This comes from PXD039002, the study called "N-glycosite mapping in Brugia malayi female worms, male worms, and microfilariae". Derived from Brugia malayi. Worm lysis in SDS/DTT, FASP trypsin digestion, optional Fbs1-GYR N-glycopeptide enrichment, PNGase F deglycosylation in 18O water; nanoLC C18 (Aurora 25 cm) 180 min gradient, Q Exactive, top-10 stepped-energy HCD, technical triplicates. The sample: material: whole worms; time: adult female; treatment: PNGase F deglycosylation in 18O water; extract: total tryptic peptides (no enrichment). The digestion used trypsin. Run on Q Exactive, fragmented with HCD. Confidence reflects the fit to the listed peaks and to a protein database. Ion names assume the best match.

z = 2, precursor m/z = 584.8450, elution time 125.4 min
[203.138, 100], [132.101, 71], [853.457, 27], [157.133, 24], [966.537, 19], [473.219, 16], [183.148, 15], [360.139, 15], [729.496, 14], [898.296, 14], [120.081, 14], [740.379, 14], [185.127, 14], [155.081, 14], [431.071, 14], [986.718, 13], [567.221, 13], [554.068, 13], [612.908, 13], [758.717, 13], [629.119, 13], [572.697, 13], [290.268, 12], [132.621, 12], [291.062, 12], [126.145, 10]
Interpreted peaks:
y_1 132.101
y_2 203.138
b_2 155.081
b_7 740.379
b_8 853.457
b_9 966.537
y_2-H2O 185.127
TEE internal 360.139
ITEE internal 473.219
Top candidate: GPITEELIIAL 99%
Calculated monoisotopic mass: 1167.6751 Da | Precursor error: +0.3 ppm | Share of listed intensity explained: 56% | Cleavages seen: 5 of 10 | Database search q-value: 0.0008 | Precursor neutral mass: 1167.675 Da | Peptide ends: one end was not made by the enzyme | Residues whose order the peaks leave open: G1-P2, I3-L7